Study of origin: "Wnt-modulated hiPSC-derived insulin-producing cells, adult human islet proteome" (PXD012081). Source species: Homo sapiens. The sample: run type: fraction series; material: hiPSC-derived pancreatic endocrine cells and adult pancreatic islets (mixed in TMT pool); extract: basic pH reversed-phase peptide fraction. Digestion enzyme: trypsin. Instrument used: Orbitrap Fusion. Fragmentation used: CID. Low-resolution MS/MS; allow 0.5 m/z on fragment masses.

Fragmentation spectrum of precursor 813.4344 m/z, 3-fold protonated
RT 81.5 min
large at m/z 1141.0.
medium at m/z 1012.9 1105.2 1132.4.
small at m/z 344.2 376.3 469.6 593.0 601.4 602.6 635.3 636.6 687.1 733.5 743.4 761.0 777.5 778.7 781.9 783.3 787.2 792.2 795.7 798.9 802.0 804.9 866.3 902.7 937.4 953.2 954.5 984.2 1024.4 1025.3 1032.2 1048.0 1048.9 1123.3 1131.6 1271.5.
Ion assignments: y1 376.3; y2 733.5; y6^2 593.0; y8^2 687.1; y9^2 743.4; y10^2 787.2; y12^2 902.7; y13^2 984.2; y14^2 1012.9; y15^2 1048.0; b1 344.2; b4 635.3; b5 795.7; b6 866.3; b15^2 1032.2
Best hit: (tmt)-NAGYC(cam)ASLTSC(cam)SGFK(tmt)K(tmt) (0.99)
PTMs: a TMT 6/10/11-plex tag on the N-terminus, carbamidomethylation on C5, carbamidomethylation on C11, a TMT 6/10/11-plex tag on K15 and a TMT 6/10/11-plex tag on K16
Chemical formula: C97[13C]12H175N24[15N]3O31S2
Monoisotopic mass: 2437.2702 Da
Explained intensity: 29%
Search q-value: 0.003
Protein match: Lithostathine-1-beta (REG1B, P48304)
Organism: Homo sapiens
Termini: one end was not made by the enzyme